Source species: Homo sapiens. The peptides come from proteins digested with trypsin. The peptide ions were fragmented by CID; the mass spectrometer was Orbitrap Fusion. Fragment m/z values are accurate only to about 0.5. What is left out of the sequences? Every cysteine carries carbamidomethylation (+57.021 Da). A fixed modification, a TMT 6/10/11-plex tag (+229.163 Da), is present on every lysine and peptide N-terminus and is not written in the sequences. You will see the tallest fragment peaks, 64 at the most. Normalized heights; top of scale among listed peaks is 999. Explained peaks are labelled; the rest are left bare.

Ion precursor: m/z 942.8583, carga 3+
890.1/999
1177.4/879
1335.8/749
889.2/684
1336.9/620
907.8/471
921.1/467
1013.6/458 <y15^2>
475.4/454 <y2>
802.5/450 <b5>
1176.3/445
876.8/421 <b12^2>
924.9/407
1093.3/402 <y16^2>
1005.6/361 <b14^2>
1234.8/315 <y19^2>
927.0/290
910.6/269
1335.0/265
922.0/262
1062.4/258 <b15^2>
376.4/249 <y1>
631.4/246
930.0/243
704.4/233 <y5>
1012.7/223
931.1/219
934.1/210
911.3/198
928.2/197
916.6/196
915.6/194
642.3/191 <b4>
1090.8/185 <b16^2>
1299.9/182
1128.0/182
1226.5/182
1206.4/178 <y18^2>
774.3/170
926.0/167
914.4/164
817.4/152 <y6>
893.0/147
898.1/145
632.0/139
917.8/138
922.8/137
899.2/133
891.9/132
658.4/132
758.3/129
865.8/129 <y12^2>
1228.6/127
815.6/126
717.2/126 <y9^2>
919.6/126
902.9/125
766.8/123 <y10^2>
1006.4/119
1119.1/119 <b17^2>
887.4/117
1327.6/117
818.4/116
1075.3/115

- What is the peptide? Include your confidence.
  EGPECPPTVVVKEELGGDVK
Reliability: 99%